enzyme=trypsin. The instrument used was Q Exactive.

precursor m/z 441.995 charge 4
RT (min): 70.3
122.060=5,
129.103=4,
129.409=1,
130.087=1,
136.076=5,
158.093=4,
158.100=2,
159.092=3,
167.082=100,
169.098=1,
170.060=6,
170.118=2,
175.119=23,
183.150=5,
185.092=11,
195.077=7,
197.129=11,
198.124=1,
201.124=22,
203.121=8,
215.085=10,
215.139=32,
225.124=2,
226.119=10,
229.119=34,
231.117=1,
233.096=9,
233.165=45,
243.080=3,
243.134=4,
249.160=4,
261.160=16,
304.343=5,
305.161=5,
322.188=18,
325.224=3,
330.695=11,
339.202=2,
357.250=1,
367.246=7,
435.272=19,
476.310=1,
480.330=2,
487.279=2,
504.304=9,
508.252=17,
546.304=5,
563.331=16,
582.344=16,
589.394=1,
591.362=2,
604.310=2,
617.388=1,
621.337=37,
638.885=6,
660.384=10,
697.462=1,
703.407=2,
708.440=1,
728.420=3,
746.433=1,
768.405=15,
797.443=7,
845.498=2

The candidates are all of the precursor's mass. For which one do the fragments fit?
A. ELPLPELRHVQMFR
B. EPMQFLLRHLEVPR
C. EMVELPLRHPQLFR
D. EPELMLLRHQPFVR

EMVELPLRHPQLFR, option C. Counting the matched b and y ions gives 3 for A, 1 for B, 10 for C and 1 for D.

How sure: very high
Peak annotations: y1-NH3 158.093 | y1 175.119 | a2 233.096 | b2-H2O 243.080 | y2-NH3 305.161 | y2 322.188 | y5²⁺ 330.695 | internal PQL 339.202 | internal PLR 367.246 | y3 435.272 | internal LPLR 480.330 | internal PLRH 504.304 | y4-NH3 546.304 | y4 563.331 | y9²⁺ 582.344 | y10²⁺ 638.885 | y5 660.384 | y11²⁺ 703.407 | y6 797.443